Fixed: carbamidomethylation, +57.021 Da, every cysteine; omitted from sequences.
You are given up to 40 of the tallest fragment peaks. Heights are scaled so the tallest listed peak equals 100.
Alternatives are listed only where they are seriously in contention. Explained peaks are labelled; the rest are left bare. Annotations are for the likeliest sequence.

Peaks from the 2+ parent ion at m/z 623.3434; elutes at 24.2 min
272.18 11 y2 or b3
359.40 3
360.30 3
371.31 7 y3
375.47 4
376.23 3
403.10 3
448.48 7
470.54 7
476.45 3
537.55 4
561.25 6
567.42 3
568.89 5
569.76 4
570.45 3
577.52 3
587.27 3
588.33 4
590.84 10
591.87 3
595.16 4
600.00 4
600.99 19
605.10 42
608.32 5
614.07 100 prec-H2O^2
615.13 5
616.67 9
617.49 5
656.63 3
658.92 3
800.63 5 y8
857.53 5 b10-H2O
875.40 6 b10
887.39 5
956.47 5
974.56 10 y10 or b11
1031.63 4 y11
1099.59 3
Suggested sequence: TLGSSGSSVVVPR
Match probability: 99%
Other candidates: -
Calculated monoisotopic mass: 1244.6725 Da
Precursor error: -0.2 ppm
Explained intensity: 43%
Bond coverage: 3 of 12
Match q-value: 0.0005
Precursor neutral mass: 1244.672 Da

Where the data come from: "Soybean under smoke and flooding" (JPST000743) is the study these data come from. Gel-free/label-free proteomics of soybean root including hypocotyl; protein extraction, tryptic digestion, nanoLC-MS/MS on an LTQ Orbitrap. Peptides were produced with trypsin as the protease. Note that the instrument was LTQ Orbitrap. Expect fragment mass errors of up to 0.5 m/z.